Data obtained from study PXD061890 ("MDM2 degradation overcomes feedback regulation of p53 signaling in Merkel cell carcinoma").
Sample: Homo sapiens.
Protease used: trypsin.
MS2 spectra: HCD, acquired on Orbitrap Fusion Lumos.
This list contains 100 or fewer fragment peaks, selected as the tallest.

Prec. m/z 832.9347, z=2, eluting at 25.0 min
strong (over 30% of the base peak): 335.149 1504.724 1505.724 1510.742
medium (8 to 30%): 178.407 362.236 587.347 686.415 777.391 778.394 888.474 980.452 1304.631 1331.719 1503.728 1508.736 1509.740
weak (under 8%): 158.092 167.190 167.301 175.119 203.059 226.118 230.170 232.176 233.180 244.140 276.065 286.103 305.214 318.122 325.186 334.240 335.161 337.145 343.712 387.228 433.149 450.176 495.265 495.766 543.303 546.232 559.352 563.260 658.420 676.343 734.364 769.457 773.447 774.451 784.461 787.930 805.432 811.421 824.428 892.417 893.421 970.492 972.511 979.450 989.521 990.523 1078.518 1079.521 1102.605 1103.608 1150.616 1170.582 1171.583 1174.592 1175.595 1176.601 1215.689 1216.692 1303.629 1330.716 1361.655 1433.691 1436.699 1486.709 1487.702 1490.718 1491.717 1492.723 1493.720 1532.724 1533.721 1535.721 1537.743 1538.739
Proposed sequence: [+304.2071]-GPQVSDTLLDC[+57.0215]R (confidence 0.99)
Chemical formula: C63[13C]7H118N18[15N]2O24S
Theoretical neutral mass: 1663.8524 Da
Precursor error: +1.5 ppm
Intensity explained: 40%
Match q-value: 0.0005
Measured neutral mass: 1663.855 Da
Ions assigned:
158.092 → y1-NH3
175.119 → y1
305.214 → cleaved tag
318.122 → y2-NH3
325.186 → internal PQV
334.240 → a1
335.149 → y2
362.236 → b1
433.149 → y3-NH3
450.176 → y3
546.232 → y4-NH3
559.352 → a3
563.260 → y4
587.347 → b3
658.420 → a4
676.343 → y5
686.415 → b4
773.447 → b5
777.391 → y6
888.474 → b6
892.417 → y7
979.450 → y8
989.521 → b7
990.523 → b7 isotope
1078.518 → y9
1102.605 → b8
1215.689 → b9
1303.629 → y11
1330.716 → b10